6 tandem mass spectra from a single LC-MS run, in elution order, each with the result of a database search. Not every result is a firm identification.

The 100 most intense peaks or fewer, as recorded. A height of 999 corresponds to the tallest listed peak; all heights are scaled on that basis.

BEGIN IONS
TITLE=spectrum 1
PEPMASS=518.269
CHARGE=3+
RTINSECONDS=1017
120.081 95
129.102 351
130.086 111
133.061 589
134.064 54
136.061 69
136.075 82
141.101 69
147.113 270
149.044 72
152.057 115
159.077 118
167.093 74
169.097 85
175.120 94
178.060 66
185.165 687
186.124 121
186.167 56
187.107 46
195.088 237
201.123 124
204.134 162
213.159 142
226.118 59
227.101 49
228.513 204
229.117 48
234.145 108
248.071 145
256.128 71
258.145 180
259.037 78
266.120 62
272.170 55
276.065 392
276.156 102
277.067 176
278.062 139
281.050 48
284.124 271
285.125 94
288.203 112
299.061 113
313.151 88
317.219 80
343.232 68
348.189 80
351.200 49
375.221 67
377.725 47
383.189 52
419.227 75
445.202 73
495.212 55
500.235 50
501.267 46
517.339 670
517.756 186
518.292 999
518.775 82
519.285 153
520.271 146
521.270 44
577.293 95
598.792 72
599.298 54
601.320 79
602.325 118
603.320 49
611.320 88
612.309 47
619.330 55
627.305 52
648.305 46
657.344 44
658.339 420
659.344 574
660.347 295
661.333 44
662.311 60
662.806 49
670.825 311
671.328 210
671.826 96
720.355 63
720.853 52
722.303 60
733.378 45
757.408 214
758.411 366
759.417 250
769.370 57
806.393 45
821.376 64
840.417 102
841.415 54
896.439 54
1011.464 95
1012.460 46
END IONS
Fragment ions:
  147.11 y1 +K
  234.15 y2 +S
  348.19 y3 +N
  419.23 y4 +A
  520.27 y5 +T
  619.33 y6 +V
  733.38 y7 +N
  896.44 y8 +Y
  1011.46 y9 +D
  598.79 y10^2 +K(+57.02)
  627.31 y11^2 +G
  670.83 y12^2 +S
  720.36 y13^2 +V
  213.16 b2 +IV
  657.34 b6
  603.32 b11^2
  129.10 y1-H2O
  130.09 y1-NH3
  601.32 y6-H2O
  602.33 y6-NH3
  662.31 y12-NH3^2
  185.17 a2
  445.20 SGK(+57.02)D internal
  136.08 imm(Y)
  186.17 a2 13C
  521.27 y5 13C
  599.30 y10^2 13C
  671.33 y12^2 13C
  671.83 y12^2 13C2
  720.85 y13^2 13C
  1012.46 y9 13C
Sequence: IVSGK(+57.02)DYNVTANSK, 85%

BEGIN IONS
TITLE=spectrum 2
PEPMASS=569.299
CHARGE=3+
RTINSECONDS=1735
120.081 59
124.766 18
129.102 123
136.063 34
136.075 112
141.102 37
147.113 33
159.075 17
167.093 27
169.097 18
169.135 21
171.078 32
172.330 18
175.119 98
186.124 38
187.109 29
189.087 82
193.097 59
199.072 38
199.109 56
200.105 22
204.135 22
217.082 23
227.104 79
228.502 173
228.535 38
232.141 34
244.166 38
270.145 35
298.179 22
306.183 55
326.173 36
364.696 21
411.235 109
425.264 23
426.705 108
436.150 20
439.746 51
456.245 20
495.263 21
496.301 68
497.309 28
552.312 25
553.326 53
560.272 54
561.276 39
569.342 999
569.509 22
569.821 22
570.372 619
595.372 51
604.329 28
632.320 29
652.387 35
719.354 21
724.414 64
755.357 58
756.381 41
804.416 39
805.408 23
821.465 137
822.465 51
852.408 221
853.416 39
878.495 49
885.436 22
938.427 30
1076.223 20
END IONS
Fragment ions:
  175.12 y1 +R
  425.26 y3 +IH
  496.30 y4 +A
  595.37 y5 +V
  724.41 y6 +E
  821.47 y7 +P
  411.24 y7^2
  217.08 b2 +DT
  560.27 b5 +GK(+57.02)T
  756.38 b7 +PV
  885.44 b8 +E
  199.07 b2-H2O
  632.32 b12-H2O^2
  189.09 a2
  298.18 TPV internal
  326.17 PVE internal
  497.31 y4 13C
  561.28 b5 13C
  822.47 y7 13C
Sequence: DTGK(+57.02)TPVEPEVAIHR, 70%

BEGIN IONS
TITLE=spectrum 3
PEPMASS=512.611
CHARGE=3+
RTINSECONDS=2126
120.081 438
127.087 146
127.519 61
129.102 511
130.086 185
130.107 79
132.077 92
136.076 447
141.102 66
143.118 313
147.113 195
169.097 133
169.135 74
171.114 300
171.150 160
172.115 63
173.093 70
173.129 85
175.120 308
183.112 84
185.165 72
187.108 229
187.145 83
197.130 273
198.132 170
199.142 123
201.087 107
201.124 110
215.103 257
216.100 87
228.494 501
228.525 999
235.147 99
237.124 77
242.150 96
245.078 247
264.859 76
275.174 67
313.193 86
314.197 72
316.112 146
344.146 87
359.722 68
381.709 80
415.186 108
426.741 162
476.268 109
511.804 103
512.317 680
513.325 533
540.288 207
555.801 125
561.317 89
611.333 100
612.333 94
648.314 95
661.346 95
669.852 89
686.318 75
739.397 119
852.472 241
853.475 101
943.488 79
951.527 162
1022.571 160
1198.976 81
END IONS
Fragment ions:
  147.11 y1 +K
  540.29 y4 +H(+57.02)QA
  611.33 y5 +A
  739.40 y6 +Q
  852.47 y7 +L
  426.74 y7^2
  951.53 y8 +V
  476.27 y8^2
  1022.57 y9 +A
  561.32 y10^2 +V
  215.10 b2 +VD
  344.15 b3 +E
  415.19 b4 +A
  129.10 y1-H2O
  130.09 y1-NH3
  201.12 y2-NH3
  187.11 a2
  242.15 AVA internal
  316.11 DEA internal
  130.11 y1-H2O 13C
  853.48 y7 13C
Sequence: VDEAVAVLQAH(+57.02)QAK, 65%

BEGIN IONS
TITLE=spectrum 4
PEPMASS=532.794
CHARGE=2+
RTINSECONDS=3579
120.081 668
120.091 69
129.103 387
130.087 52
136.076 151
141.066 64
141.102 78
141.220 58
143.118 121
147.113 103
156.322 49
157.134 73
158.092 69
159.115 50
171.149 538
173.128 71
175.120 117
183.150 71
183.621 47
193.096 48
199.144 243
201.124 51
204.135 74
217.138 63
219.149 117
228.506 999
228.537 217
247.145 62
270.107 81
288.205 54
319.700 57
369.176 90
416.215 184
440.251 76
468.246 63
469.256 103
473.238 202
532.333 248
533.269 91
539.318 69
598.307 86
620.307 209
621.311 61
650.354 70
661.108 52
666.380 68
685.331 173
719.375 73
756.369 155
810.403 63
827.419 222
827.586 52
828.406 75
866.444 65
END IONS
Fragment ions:
  147.11 y1 +K
  416.22 y3 +PD(+57.02)
  473.24 y4 +G
  620.31 y5 +F
  719.38 y6 +V
  866.44 y7 +F
  199.14 b2 +VV
  129.10 y1-H2O
  130.09 y1-NH3
  171.15 a2
  120.08 imm(F)
  621.31 y5 13C
Sequence: VVFVFGPD(+57.02)K, 75%

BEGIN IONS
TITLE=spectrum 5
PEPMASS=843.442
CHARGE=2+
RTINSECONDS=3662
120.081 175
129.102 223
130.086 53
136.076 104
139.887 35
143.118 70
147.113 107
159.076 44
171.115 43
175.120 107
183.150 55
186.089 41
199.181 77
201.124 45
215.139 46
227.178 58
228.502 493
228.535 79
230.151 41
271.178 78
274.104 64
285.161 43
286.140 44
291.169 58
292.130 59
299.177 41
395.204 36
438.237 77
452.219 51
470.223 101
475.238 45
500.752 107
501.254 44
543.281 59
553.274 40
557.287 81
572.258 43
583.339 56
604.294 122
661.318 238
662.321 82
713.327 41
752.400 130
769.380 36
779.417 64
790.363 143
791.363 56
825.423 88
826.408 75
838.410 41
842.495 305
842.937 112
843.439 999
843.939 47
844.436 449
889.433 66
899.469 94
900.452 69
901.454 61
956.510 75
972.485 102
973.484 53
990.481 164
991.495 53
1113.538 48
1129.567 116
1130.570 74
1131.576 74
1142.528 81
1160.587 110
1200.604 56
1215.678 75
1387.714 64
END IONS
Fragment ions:
  147.11 y1 +K
  604.29 y5
  661.32 y6 +G
  790.36 y7 +E
  889.43 y8 +V
  990.48 y9 +T
  1160.59 y11 +GI
  1387.71 y14 +GGL
  779.42 y16^2 +GI
  186.09 b3 +GAG
  299.18 b4 +I
  129.10 y1-H2O
  130.09 y1-NH3
  543.28 y10-H2O^2
  395.20 b6-H2O
  271.18 a4
  843.44 parent^2
  286.14 VEG internal
  662.32 y6 13C
  791.36 y7 13C
  843.94 parent^2 13C
Sequence: GAGIGGLGITVEGPSE(+57.02)SK, 50%

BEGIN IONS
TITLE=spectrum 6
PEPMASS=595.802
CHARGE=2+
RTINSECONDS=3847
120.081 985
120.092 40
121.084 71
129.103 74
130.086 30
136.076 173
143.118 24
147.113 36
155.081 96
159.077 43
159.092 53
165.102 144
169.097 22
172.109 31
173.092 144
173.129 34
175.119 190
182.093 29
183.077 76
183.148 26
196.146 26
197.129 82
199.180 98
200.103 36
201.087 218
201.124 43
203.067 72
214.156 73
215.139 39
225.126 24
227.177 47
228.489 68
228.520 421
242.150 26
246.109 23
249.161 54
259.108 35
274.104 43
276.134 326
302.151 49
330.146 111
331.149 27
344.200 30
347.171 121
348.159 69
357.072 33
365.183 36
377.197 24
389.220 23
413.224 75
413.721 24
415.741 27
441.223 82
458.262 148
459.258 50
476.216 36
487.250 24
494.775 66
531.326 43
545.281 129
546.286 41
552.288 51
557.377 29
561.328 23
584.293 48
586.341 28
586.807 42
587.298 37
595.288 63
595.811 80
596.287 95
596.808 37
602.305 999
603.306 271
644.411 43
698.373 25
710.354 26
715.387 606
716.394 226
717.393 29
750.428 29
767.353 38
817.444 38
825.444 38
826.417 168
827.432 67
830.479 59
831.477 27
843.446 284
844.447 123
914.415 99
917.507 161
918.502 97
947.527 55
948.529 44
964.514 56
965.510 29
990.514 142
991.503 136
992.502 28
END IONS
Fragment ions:
  175.12 y1 +R
  545.28 y4 +SPW
  602.31 y5 +G
  715.39 y6 +I
  843.45 y7 +Q
  990.51 y8 +F
  201.09 b2 +Q(+0.98)A
  348.16 b3 +F
  476.22 b4 +Q
  441.22 y3-NH3
  584.29 y5-H2O
  825.44 y7-H2O
  826.42 y7-NH3
  413.22 y7-H2O^2
  487.25 y8-NH3^2
  183.08 b2-H2O
  330.15 b3-H2O
  173.09 a2
  214.16 QI-CO internal
  242.15 QI internal
  276.13 FQ internal
  347.17 AFQ internal
  389.22 FQI internal
  120.08 imm(F)
  159.09 imm(W)
  121.08 imm(F) 13C
  331.15 b3-H2O 13C
  546.29 y4 13C
  603.31 y5 13C
  716.39 y6 13C
  717.39 y6 13C2
  844.45 y7 13C
Sequence: Q(+0.98)AFQIGSPWR, 98%

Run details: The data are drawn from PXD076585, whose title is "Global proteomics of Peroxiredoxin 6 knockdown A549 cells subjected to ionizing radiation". organism=Homo sapiens. Proteolysis: trypsin. MS/MS on Orbitrap Exploris 480, fragmentation by HCD.